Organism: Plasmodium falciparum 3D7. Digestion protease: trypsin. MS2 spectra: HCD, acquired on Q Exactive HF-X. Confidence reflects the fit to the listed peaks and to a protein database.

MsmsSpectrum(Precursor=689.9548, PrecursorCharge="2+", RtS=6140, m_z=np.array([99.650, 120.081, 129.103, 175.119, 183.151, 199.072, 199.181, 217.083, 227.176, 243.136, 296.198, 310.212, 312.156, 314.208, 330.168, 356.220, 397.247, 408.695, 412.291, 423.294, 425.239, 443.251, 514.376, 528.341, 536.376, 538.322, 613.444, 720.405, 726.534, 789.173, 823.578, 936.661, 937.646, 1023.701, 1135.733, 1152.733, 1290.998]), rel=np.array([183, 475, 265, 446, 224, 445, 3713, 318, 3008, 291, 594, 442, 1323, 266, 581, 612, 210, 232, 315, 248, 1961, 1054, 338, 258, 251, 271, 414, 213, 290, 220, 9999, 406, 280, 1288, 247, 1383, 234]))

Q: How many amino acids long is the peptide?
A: It contains 12 residues.

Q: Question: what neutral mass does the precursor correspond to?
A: 1377.895 Da, from (m/z − 1.00728) × 2.

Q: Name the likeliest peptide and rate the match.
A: LLESIPLVILLR, probability 99%

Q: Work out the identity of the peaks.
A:
175.119 → y1+ +R
514.376 → y4+ +ILL
613.444 → y5+ +V
726.534 → y6+ +L
823.578 → y7+ +P
412.291 → y7++
936.661 → y8+ +I
1023.701 → y9+ +S
1152.733 → y10+ +E
227.176 → b2+ +LL
356.220 → b3+ +E
443.251 → b4+ +S
425.239 → b4-H2O+
538.322 → b5-H2O+
199.181 → a2+
199.072 → internal-ES-H2O
217.083 → internal-ES
243.136 → internal-LE
310.212 → internal-PLV
312.156 → internal-LES-H2O
330.168 → internal-LES